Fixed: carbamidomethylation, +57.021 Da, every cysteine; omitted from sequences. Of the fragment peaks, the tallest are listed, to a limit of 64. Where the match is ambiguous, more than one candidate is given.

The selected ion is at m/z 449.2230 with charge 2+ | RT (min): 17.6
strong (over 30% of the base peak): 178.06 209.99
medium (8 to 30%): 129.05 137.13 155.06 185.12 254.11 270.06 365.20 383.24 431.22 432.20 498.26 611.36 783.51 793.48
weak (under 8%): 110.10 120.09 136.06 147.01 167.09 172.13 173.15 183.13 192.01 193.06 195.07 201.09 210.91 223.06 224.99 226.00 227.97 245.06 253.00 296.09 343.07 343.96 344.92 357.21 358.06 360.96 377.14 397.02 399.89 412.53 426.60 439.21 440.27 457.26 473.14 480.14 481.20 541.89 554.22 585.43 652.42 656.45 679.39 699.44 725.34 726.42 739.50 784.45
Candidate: NGDLDEVK[Label:13C(6)15N(2)]
Assignment confidence: high
Competing matches: nothing close
Chemical formula: C30[13C]6H60N8[15N]2O16 | Theoretical neutral mass: 896.4331 Da | Error: -1.8 ppm | Protein match: Myotrophin (MTPN, P58546)
Fragment annotation: y1-18 137.13, b2-17 or y1 155.06, b2 172.13, y2 254.11, b3-17 270.06, y3-18 365.20, y3 383.24, y4-17 481.20, y4 498.26, y5 611.36, b7-18 725.34, y6 726.42, y7 783.51, y7 isotope 784.45

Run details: The biological source of the sample is Homo sapiens. The sample: strain: HEK293 Flp-In T-REx; material: whole cell lysate; medium: SILAC DMEM high glucose with 10% dialyzed FBS; time: 72 h after siRNA transfection; silac mix: TRABD siRNA versus non-targeting siRNA. Protease used: trypsin. Which instrument and fragmentation? Orbitrap Ascend and HCD. MS2 resolution: low (0.5 m/z tolerance).